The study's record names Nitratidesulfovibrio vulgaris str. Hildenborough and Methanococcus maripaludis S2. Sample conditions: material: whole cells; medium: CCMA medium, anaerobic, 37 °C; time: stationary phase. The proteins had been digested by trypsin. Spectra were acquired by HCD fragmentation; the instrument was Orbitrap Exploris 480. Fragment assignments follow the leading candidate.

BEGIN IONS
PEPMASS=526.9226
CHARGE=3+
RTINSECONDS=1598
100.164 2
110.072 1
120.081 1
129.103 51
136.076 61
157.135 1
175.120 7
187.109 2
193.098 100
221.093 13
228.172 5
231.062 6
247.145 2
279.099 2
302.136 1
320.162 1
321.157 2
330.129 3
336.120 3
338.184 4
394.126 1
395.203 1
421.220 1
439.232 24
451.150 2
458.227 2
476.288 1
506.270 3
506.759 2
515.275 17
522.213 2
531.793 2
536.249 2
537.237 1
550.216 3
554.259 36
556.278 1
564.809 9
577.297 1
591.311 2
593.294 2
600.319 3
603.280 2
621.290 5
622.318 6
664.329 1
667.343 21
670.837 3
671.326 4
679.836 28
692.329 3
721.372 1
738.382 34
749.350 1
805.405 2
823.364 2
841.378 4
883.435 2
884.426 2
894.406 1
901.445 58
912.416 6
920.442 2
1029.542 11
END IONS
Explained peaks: {"175.12": "y1 +R", "338.18": "y2 +Y", "439.23": "y3 +T", "554.26": "y4 +D", "667.34": "y5 +L", "738.38": "y6 +A", "901.45": "y7 +Y", "1029.54": "y8 +K", "515.28": "y8(2+)", "564.81": "y9(2+) +V", "622.32": "y10(2+) +D", "679.84": "y11(2+) +D", "221.09": "b2 +GY", "336.12": "b3 +D", "451.15": "b4 +D", "550.22": "b5 +V", "841.38": "b7 +KY", "912.42": "b8 +A", "621.29": "b11(2+) +LDT", "321.16": "y2-17", "421.22": "y3-18", "536.25": "y4-18", "537.24": "y4-17", "883.44": "y7-18", "884.43": "y7-17", "506.27": "y8-18(2+)", "506.76": "y8-17(2+)", "670.84": "y11-18(2+)", "671.33": "y11-17(2+)", "823.36": "b7-18", "894.41": "b8-18", "193.10": "a2", "228.17": "internal VK", "231.06": "internal DD", "279.10": "internal YD", "330.13": "internal DDV", "394.13": "internal YDD", "458.23": "internal DDVK", "476.29": "internal KYAL", "136.08": "imm(Y)"}
Proposed peptide: GYDDVKYALDTYR (almost certain)
Modified residues: none; Cleavages seen: 11 of 12; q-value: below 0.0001; Protein match: Rubredoxin-oxygen oxidoreductase (roO, Q726B7); Observed mass: 1577.746 Da; Stretches of unproven order: G1-Y2